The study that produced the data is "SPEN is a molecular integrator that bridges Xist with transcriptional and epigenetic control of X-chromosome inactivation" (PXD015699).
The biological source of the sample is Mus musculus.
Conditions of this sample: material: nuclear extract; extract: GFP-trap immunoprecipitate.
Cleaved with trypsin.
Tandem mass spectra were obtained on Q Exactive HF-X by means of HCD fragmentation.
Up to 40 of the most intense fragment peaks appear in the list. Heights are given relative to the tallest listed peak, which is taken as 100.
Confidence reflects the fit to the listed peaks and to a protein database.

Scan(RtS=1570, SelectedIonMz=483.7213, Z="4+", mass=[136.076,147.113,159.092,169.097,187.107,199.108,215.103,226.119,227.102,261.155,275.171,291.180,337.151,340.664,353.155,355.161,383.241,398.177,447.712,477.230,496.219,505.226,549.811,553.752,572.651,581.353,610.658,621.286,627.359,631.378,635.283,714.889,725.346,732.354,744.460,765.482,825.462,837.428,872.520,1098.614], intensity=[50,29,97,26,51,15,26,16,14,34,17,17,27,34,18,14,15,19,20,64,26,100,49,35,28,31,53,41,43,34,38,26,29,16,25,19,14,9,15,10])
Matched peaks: y1 147.113, y2 261.155, y4 477.230, b2 215.103, b7++ 447.712, b8++ 505.226, b8+++ 337.151, b9++ 553.752, b10++ 635.283, b8-H2O++ 496.219, a2 187.107, immonium Y 136.076, immonium W 159.092
Potential peptides:
- DVDHRRDDPYWSENK: 99%
Calculated mass: 1930.8558 Da; Precursor error: +0.2 ppm; Cleavages seen: 8 of 14; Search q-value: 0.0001; Source protein: SAFB-like transcription modulator (Sltm, Q8CH25); Protein positions: 730-744; Observed mass: 1930.856 Da; Residues the ladder does not order: D1-V2, D3-D7, S12-E13